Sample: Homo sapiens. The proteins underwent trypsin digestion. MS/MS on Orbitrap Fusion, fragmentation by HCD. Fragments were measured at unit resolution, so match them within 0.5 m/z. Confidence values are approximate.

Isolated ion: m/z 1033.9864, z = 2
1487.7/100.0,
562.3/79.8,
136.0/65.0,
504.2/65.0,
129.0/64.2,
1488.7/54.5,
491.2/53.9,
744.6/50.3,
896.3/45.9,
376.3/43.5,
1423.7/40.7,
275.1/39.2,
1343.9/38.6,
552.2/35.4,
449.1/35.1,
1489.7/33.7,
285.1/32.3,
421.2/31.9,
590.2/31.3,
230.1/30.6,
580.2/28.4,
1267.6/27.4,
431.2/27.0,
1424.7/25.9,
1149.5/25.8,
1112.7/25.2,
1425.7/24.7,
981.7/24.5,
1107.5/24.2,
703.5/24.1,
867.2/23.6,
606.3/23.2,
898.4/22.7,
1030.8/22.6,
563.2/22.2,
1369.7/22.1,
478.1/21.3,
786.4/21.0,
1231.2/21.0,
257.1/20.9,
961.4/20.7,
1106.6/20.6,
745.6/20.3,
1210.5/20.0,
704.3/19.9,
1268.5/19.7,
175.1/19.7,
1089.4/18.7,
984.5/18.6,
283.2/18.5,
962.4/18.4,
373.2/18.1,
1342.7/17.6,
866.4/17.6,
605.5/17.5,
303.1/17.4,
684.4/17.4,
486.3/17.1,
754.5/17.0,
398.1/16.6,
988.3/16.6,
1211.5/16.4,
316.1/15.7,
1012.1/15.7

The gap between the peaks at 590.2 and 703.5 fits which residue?
The separation is 113.3, consistent with leucine or isoleucine (L/I) at residue mass 113.1.

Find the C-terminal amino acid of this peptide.
It is glycine (G).

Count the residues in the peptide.
Residue count: 21.

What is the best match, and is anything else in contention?
GGYGGGMPANVQM[Oxidation]QLVDTKAG
Posterior probability: 99%

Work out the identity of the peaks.
y2-H2O 129.0, imm(Y) 136.0, y3-H2O 257.1, y3 275.1, y4 376.3, a6 421.2, b6-H2O 431.2, b6 449.1, y5 491.2, a7 552.2, b7-H2O 562.3, b7-H2O M+1 563.2, b7 580.2, y6 590.2, y7 703.5, y14^2 744.6, y17^2 867.2, b11 961.4, b12 1089.4, y10 1106.6, y14 1487.7, y14 M+1 1488.7